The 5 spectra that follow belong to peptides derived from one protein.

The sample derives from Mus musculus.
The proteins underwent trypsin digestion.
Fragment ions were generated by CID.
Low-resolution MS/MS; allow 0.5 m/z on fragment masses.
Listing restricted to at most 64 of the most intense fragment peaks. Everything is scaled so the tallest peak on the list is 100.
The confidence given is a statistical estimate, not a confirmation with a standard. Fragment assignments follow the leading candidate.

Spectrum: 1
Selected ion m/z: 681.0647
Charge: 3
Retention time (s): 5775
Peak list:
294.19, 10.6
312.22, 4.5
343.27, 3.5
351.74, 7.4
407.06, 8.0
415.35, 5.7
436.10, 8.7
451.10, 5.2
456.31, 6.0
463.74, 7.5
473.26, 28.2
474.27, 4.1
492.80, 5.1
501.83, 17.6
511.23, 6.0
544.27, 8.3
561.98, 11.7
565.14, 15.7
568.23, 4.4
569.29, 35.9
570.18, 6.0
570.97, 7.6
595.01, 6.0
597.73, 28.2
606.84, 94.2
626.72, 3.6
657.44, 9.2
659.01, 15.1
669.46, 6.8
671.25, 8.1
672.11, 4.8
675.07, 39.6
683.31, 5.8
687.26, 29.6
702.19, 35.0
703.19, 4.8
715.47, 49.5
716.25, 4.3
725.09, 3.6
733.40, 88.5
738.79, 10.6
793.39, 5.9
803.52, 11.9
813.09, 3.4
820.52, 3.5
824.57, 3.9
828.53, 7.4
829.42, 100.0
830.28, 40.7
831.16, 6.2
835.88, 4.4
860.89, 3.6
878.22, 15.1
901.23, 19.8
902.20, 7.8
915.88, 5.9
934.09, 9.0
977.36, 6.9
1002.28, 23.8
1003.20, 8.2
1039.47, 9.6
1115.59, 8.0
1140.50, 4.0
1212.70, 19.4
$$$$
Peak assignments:
- 829.42: b5
- 606.84: y10 2+
- 830.28: y6
- 675.07: prec-H2O 3+
- 569.29: b3
- 702.19: y5
- 1002.28: y8
- 901.23: y7
- 501.83: y8 2+
- 565.14: y4
- 803.52: b12 2+
- 561.98: b8-H2O 2+
- 738.79: b11 2+
- 1039.47: b7
- 934.09: b14 2+
- 436.10: y3
- 1003.20: y8 M+1
- 671.25: y11-H2O 2+
- 902.20: y7 M+1
- 570.97: b8 2+
- 351.74: y5 2+
- 831.16: y6 M+1
- 456.31: b2
- 511.23: b7-H2O 2+
- 570.18: b3 M+1
- 793.39: y13 2+
- 451.10: y7 2+
- 703.19: y5 M+1
- 1140.50: b8
- 343.27: b1
Likeliest peptide: [TMT6plex]-LLLLFPLTAQHENFR, probability 99%

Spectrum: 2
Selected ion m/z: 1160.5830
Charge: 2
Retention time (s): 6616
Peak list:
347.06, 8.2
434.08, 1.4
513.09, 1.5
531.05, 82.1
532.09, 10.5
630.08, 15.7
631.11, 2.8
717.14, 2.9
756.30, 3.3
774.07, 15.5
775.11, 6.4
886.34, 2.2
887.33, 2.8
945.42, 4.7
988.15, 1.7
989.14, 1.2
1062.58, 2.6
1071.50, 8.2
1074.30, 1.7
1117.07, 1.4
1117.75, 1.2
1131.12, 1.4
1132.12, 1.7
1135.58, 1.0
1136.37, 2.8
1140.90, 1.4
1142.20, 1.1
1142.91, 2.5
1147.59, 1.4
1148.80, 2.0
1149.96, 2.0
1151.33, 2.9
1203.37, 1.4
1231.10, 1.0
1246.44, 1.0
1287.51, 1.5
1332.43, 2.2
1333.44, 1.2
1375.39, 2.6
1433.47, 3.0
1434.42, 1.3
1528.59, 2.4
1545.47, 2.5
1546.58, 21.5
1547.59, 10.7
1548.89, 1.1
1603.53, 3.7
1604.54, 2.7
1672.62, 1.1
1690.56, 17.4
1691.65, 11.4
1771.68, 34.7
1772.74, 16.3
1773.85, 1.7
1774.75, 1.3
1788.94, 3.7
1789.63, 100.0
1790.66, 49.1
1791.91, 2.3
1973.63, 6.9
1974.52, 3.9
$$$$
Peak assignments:
- 1789.63: b15
- 531.05: y5
- 1790.66: b15 M+1
- 1771.68: b15-H2O
- 1546.58: b12
- 1690.56: b14
- 1772.74: b15-H2O M+1
- 630.08: y6
- 774.07: y8
- 1691.65: b14 M+1
- 1547.59: b12 M+1
- 532.09: y5 M+1
- 347.06: y3
- 1973.63: b17
- 945.42: b7
- 1974.52: b17 M+1
- 1603.53: b13
- 756.30: y8-H2O
- 1433.47: b11
- 1151.33: prec-H2O 2+
- 717.14: y7
- 887.33: y9
- 631.11: y6 M+1
- 1604.54: b13 M+1
- 1375.39: y13
- 1545.47: y15
- 1528.59: b12-H2O
- 1332.43: b10
- 1434.42: b11 M+1
- 1333.44: b10 M+1
- 1672.62: b14-H2O
Likeliest peptide: [TMT6plex]-FADVLGLEEETLGSVPSPAC[Carbamidomethyl], probability 99%

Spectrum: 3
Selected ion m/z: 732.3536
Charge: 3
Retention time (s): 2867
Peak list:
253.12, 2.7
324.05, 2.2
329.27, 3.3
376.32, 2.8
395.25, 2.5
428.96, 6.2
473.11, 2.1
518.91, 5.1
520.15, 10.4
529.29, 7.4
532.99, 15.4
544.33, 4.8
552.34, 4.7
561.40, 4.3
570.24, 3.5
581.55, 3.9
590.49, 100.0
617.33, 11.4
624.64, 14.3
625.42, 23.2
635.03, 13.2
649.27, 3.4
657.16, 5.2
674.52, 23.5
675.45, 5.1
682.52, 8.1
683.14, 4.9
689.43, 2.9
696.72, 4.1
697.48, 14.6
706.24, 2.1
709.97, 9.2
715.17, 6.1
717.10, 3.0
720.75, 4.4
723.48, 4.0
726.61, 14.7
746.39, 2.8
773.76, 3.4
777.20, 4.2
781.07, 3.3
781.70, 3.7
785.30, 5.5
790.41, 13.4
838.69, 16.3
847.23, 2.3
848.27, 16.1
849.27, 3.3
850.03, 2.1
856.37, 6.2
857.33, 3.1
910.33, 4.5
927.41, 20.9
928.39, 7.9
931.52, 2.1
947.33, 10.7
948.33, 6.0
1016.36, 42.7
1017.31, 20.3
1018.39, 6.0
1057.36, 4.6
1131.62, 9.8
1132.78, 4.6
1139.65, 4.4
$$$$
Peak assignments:
- 590.49: b9 2+
- 1016.36: y9
- 674.52: b11 2+
- 927.41: b7
- 1017.31: y9 M+1
- 838.69: b14 2+
- 848.27: y7
- 532.99: b8 2+
- 726.61: prec-H2O 3+
- 624.64: b10 2+
- 635.03: y11 2+
- 947.33: y8
- 520.15: y4
- 709.97: b12 2+
- 928.39: b7 M+1
- 856.37: b6
- 948.33: y8 M+1
- 785.30: b5
- 544.33: b3
- 777.20: y6
- 649.27: y5
- 849.27: y7 M+1
- 857.33: b6 M+1
- 473.11: b2
Likeliest peptide: [TMT6plex]-NEAIQAAHDS[Dehydrated]VAQEGQC[Carbamidomethyl]R, probability 85%; alternatively [TMT6plex]-NEAIQAAHD[Dehydrated]SVAQEGQC[Carbamidomethyl]R, probability 5%

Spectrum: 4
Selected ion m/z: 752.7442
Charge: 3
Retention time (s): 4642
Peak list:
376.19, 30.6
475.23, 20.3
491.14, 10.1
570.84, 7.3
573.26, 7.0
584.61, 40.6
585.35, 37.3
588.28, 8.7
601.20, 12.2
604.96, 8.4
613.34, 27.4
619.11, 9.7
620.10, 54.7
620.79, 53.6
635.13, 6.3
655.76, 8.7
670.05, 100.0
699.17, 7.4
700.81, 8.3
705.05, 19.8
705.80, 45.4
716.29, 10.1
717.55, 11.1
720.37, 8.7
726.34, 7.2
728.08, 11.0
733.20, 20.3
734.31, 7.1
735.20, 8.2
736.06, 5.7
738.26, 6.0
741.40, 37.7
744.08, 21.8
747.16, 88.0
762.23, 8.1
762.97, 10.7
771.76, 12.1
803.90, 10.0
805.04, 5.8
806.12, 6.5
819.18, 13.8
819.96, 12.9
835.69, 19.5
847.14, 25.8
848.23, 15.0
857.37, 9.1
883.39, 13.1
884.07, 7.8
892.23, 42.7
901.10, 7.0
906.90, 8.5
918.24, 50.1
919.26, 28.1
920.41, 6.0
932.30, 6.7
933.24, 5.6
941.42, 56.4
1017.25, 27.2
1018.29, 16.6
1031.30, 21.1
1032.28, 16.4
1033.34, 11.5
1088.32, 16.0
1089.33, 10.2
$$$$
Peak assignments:
- 670.05: y10 2+ or b11 2+
- 941.42: b16 2+
- 620.10: b10 2+
- 918.24: y6 or b7
- 705.80: b12 2+
- 584.61: b9 2+
- 376.19: y1
- 613.34: y9 2+
- 1017.25: y7
- 847.14: y5
- 1031.30: b8
- 733.20: y4
- 1018.29: y7 M+1
- 1032.28: b8 M+1
- 1088.32: y8
- 848.23: y5 M+1
- 819.18: b14 2+
- 883.39: b15 2+
- 1089.33: y8 M+1
- 491.14: y2
- 619.11: y3
- 762.23: b13 2+
- 726.34: y11 2+
- 734.31: y4 M+1
- 635.13: b4
Likeliest peptide: [TMT6plex]-SC[Carbamidomethyl]GTIGLIHAVANNQDK[TMT6plex], probability 99%

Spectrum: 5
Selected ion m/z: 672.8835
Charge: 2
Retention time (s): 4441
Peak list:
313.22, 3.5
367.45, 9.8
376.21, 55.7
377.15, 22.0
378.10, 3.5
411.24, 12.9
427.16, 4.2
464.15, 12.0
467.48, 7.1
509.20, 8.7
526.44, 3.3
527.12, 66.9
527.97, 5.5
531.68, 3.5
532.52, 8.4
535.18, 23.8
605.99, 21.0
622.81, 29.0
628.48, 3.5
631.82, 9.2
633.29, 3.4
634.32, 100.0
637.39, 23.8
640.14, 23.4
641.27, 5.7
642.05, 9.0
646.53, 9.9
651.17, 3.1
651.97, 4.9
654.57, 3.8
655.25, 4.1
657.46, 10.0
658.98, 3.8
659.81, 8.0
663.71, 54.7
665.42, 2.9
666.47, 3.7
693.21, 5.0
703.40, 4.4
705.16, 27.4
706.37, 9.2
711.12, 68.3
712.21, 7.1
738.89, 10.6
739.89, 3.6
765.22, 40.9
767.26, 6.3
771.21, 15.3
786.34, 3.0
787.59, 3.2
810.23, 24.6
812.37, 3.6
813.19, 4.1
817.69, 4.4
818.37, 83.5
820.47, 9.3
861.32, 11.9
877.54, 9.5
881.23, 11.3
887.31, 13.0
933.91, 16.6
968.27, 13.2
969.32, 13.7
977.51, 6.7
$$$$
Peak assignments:
- 634.32: b4
- 818.37: b6
- 711.12: y4
- 527.12: y2
- 376.21: y1
- 663.71: prec-H2O 2+
- 705.16: b5
- 810.23: y5
- 535.18: b3
- 640.14: y3
- 969.32: b7
- 968.27: y7
- 464.15: b2
- 881.23: y6
- 509.20: y2-H2O
- 712.21: y4 M+1
- 641.27: y3 M+1
- 527.97: y2 M+1
- 693.21: y4-H2O
Likeliest peptide: [TMT6plex]-FSAVALC[Trioxidation]K[TMT6plex], probability 90%

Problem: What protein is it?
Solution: Ubiquitin carboxyl-terminal hydrolase isozyme L1 (Uchl1, Q9R0P9).

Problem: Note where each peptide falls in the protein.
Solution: FADVLGLEEETLGSVPSPAC (28-47), LLLLFPLTAQHENFR (49-63), SCGTIGLIHAVANNQDK (89-105), NEAIQAAHDSVAQEGQCR (136-153), FSAVALCK (214-221).

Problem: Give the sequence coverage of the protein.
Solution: 35% of the sequence (78 out of 223 residues).